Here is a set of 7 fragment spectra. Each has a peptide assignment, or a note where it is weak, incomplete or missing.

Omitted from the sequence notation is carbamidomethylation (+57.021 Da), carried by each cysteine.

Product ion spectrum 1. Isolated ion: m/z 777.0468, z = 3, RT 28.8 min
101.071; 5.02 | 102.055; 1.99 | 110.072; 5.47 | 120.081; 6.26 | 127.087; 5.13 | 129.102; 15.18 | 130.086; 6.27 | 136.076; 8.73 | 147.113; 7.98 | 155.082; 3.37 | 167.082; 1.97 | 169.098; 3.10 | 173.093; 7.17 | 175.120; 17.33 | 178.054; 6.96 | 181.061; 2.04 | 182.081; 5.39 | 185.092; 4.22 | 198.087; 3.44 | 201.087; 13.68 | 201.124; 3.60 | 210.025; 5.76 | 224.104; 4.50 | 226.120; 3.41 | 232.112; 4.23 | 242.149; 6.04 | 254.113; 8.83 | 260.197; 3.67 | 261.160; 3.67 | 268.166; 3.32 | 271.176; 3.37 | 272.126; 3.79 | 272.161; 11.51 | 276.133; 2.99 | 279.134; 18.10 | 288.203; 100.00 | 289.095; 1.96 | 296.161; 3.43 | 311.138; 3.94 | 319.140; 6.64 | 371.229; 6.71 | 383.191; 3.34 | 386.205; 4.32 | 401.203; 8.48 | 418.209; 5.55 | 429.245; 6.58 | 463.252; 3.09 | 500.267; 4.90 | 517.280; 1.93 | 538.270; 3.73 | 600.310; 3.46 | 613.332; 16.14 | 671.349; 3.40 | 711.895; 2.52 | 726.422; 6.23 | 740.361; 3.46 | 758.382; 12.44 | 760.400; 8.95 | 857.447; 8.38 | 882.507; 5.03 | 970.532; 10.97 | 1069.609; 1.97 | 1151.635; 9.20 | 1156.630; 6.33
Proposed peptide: EAIQCVDNNQSVLVSAHTSAGK isolated at M+1
Posterior probability: 90%
Calculated mass: 2327.1176 Da
Taxon: Homo sapiens
Labelled peaks:
* 101.071 = immonium Q
* 102.055 = a1
* 110.072 = immonium H
* 129.102 = y1-18
* 130.086 = y1-17
* 147.113 = y1
* 173.093 = a2
* 201.087 = b2
* 296.161 = b3-18
* 371.229 = internal-LVSA
* 463.252 = y5
* 600.310 = y6
* 671.349 = y7
* 740.361 = y8-18
* 758.382 = y8
* 857.447 = y9
* 970.532 = y10
* 1069.609 = y11
* 1156.630 = y12

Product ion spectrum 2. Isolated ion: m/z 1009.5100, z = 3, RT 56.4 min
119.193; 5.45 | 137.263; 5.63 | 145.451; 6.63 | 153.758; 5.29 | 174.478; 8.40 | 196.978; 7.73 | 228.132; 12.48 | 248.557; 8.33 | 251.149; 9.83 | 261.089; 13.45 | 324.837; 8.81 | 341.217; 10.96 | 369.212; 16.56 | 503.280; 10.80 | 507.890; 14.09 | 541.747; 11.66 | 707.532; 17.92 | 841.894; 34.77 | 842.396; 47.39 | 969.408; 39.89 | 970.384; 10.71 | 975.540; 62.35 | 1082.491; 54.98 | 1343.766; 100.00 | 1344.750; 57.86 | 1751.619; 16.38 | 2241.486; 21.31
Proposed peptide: HLEGMSDQAIMELNLPTGIPIVYELNK isolated at M+1
Posterior probability: 40%
Alternative assignments: HLEGMSDQAIMELN[Deamidated]LPTGIPIVYELNK, 20%; something unlisted, 40%
Labelled peaks (first sequence):
* 228.132 = internal-LN
* 251.149 = b2
* 261.089 = internal-ME
* 341.217 = internal-LNL
* 369.212 = internal-LPTG
* 503.280 = y4
* 541.747 = b10(2+)
* 841.894 = b15(2+)
* 842.396 = b15(2+) iso1
* 969.408 = b9
* 975.540 = y8
* 1082.491 = b10
* 1343.766 = y12

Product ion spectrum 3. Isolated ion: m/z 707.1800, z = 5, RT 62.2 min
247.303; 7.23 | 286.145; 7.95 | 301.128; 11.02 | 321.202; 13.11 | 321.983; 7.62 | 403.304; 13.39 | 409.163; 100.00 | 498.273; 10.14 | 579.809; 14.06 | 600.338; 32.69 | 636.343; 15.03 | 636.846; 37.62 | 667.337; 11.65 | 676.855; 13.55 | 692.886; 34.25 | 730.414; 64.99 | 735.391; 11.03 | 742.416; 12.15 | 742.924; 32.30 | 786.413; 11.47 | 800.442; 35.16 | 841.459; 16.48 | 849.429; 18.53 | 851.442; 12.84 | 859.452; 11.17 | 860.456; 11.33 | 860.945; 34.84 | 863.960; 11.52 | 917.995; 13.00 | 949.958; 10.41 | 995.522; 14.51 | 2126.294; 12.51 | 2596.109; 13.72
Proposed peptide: TKEQILEEFSKVTEGLTDVILYHQPDDKKK
Posterior probability: 90%
Calculated mass: 3530.8508 Da
Taxon: Homo sapiens
Labelled peaks:
* 403.304 = y3
* 498.273 = y8(2+)
* 579.809 = y9(2+)
* 600.338 = b5
* 636.343 = y10(2+)
* 692.886 = y11(2+)
* 730.414 = y6
* 742.416 = y12(2+)
* 841.459 = y14-18(2+)
* 851.442 = b15-18(2+)
* 860.456 = b15(2+)
* 995.522 = y8

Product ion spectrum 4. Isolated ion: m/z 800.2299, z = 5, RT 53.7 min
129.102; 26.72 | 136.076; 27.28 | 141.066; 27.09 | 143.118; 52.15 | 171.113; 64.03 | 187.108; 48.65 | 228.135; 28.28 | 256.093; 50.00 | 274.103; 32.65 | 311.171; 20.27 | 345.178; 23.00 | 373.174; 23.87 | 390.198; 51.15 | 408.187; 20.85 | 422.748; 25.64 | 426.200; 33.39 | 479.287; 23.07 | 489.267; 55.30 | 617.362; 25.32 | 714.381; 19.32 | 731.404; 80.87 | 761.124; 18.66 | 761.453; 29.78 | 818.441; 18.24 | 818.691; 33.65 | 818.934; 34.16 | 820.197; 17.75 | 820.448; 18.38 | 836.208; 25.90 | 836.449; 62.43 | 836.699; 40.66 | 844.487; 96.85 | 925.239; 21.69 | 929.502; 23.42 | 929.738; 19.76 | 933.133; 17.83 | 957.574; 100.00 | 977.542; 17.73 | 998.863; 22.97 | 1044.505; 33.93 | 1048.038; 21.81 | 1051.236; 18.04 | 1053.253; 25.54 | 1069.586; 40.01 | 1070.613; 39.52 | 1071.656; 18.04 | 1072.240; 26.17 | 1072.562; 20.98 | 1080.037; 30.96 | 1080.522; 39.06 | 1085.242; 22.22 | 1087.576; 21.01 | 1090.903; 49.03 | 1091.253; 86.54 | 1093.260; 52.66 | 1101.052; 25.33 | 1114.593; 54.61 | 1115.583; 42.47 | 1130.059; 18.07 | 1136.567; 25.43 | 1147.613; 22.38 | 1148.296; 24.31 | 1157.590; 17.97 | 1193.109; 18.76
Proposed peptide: IGLGTDVAGGYSYSMLDAIRRAVM[Oxidation]VSNILLINKVNEK
Posterior probability: 55%
Alternative assignments: IGLGTDVAGGYSYSM[Oxidation]LDAIRRAVMVSNILLINKVNEK, 35%
Same sequence; the site is what is uncertain.
Taxon: Homo sapiens
Labelled peaks (first sequence):
* 129.102 = y1-18
* 136.076 = immonium Y
* 143.118 = a2
* 171.113 = b2
* 228.135 = internal-GLG
* 256.093 = internal-GTD-18
* 274.103 = internal-GTD
* 373.174 = y3-17
* 390.198 = y3
* 422.748 = y7(2+)
* 479.287 = y8(2+)
* 489.267 = y4
* 617.362 = y5
* 714.381 = y6-17
* 731.404 = y6
* 844.487 = y7
* 957.574 = y8
* 1114.593 = y30(3+)
* 1147.613 = y31(3+)

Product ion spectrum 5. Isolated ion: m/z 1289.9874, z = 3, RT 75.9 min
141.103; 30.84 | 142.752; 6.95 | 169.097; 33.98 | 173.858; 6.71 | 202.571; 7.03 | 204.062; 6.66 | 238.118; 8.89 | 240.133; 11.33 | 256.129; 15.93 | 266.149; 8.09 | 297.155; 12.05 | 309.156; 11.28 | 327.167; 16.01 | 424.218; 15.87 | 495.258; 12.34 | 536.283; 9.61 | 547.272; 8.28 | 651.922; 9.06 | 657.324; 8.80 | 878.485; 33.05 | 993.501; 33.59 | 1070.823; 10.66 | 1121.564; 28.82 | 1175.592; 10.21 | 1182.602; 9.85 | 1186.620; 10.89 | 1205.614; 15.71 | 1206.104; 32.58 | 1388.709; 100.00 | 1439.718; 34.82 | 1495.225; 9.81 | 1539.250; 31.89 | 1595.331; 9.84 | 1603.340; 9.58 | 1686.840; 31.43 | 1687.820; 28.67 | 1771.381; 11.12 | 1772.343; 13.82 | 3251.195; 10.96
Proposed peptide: APASPAPAQAQTPTPAPAPASSQAPLRPEDDILYQWR isolated at M+1
Posterior probability: 90%
Calculated mass: 3865.9388 Da
Taxon: Homo sapiens
Labelled peaks:
* 141.103 = a2
* 169.097 = b2
* 238.118 = internal-PAS-18
* 240.133 = b3
* 256.129 = internal-PAS
* 266.149 = internal-PAP
* 297.155 = internal-PAQ
* 309.156 = b4-18
* 327.167 = b4
* 424.218 = b5
* 495.258 = b6
* 536.283 = internal-PAPAQA
* 878.485 = y6
* 993.501 = y7
* 1121.564 = y19(2+)
* 1205.614 = y21(2+)
* 1388.709 = y25(2+)
* 1439.718 = b16-18
* 1495.225 = b31(2+)
* 1686.840 = y31(2+)

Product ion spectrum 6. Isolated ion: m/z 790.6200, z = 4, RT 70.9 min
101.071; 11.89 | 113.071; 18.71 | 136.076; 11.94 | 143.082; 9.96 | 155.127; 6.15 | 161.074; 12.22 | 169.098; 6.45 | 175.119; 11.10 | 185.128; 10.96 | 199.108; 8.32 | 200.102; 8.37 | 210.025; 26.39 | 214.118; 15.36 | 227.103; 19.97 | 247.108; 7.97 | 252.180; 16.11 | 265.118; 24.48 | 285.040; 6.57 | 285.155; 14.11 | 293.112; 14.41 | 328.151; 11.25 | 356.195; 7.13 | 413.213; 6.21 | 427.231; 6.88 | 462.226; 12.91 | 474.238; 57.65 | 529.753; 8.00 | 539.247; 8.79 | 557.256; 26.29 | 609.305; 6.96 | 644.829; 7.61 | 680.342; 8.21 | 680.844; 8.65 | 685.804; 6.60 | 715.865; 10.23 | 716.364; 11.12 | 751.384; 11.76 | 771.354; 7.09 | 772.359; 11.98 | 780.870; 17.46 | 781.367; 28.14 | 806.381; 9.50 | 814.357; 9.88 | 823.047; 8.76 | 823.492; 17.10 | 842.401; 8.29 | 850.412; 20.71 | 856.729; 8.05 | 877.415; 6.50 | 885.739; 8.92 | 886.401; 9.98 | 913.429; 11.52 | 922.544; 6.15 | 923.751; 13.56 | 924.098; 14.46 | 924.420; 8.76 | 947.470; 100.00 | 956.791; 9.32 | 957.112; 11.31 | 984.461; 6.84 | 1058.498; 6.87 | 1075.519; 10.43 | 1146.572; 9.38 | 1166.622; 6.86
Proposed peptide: GMPETTQ[Deamidated]PDKQCGQVAAAAAAQPPASHGPER
Posterior probability: 25%
Alternative assignments: GMPETTQPDKQCGQ[Deamidated]VAAAAAAQPPASHGPER, 25%; GMPETTQPDKQ[Deamidated]CGQVAAAAAAQPPASHGPER, 20%; GMPETTQPDKQCGQVAAAAAAQPPASHGPER isolated at M+1, 15%
Taxon: Homo sapiens
Labelled peaks (first sequence):
* 101.071 = immonium Q
* 161.074 = a2
* 175.119 = y1
* 214.118 = internal-AAA
* 285.155 = internal-GQV
* 328.151 = internal-PET
* 356.195 = internal-GQVA
* 474.238 = y9(2+)
* 529.753 = y10-17(2+)
* 609.305 = y12(2+)
* 644.829 = y13(2+)
* 680.342 = y14(2+)
* 680.844 = y14(2+) iso1
* 715.865 = y15(2+)
* 716.364 = y15(2+) iso1
* 751.384 = y16(2+)
* 850.412 = y8
* 947.470 = y9
* 1058.498 = y10-17
* 1075.519 = y10
* 1146.572 = y11

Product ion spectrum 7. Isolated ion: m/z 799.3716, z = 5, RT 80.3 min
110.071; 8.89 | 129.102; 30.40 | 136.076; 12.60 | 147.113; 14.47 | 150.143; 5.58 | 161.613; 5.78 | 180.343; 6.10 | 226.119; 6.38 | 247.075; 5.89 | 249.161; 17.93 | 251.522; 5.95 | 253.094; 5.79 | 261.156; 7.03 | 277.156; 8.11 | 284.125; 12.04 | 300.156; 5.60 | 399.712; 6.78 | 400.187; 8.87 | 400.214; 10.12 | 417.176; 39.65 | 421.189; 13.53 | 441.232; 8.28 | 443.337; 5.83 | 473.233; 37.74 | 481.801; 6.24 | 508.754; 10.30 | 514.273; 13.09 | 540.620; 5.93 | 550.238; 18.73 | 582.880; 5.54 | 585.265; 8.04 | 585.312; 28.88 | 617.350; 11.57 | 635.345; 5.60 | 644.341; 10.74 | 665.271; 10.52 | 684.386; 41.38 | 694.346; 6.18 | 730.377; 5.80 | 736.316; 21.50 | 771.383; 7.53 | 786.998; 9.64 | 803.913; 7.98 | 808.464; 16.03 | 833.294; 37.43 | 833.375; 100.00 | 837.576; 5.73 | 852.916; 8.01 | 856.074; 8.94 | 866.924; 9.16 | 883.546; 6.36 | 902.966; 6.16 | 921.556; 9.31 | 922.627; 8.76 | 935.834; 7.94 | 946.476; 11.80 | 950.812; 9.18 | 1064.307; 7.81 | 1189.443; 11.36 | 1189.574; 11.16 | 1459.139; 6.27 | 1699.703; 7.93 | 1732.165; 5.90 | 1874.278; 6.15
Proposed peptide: ERVEAVNM[Oxidation]AEGIIHDTETKMEEFKDQLPADECNK
Posterior probability: 55%
Alternative assignments: something unlisted, 45%
Labelled peaks:
* 110.071 = immonium H
* 129.102 = y1-18
* 147.113 = y1
* 261.156 = y2
* 399.712 = b7(2+)
* 417.176 = y7(2+)
* 421.189 = y3
* 473.233 = b8(2+)
* 508.754 = b9(2+)
* 514.273 = b4
* 550.238 = y4
* 585.312 = b5
* 665.271 = y5
* 684.386 = b6

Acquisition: Biological source: Homo sapiens. Enzymatic digestion was performed using trypsin. These are HCD spectra.